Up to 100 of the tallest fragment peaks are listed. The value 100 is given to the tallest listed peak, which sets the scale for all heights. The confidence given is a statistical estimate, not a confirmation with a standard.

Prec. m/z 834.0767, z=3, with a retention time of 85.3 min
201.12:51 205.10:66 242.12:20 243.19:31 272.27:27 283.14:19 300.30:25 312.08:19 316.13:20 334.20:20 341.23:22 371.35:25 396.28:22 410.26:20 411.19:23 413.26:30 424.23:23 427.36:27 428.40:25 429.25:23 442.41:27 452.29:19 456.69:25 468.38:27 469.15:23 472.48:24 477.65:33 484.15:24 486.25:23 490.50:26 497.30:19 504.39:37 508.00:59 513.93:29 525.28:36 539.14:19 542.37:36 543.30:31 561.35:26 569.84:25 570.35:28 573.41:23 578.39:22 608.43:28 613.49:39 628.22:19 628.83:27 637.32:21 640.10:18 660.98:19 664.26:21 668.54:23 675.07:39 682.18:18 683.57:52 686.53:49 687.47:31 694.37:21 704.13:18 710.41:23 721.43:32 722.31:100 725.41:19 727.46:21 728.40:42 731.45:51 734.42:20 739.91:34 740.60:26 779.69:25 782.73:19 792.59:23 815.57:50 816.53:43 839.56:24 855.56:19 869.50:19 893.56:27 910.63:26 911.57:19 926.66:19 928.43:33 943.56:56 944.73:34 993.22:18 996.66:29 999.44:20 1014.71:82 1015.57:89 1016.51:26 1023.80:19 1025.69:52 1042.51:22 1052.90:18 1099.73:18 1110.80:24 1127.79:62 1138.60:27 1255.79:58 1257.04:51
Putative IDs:
* KIEDSIEQAIQWLEGNQLAEAD (99%)
Formula: C108H170N28O40; Residues the ladder does not order: K1-E3, D4-S5, L13-N16, Q17-A19, A21-D22
Annotated peaks:
m/z 205.10: y2
m/z 334.20: y3
m/z 371.35: b3
m/z 468.38: b4-H2O
m/z 472.48: b8²⁺
m/z 508.00: b9²⁺
m/z 573.41: b5
m/z 668.54: b6-H2O
m/z 686.53: b6
m/z 721.43: b12²⁺
m/z 815.57: b7
m/z 928.43: b16²⁺
m/z 943.56: b8
m/z 944.73: b8 iso1
m/z 996.66: b9-H2O
m/z 1014.71: b9
m/z 1099.73: a10
m/z 1127.79: b10
m/z 1255.79: b11

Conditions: Sample: Arabidopsis thaliana. Sample details: genotype: DCS4 overexpression (Flag tag); treatment: immunoprecipitation bait DCS4 (Flag tag). enzyme=trypsin. Acquisition: HCD on Orbitrap Fusion. Expect fragment mass errors of up to 0.5 m/z.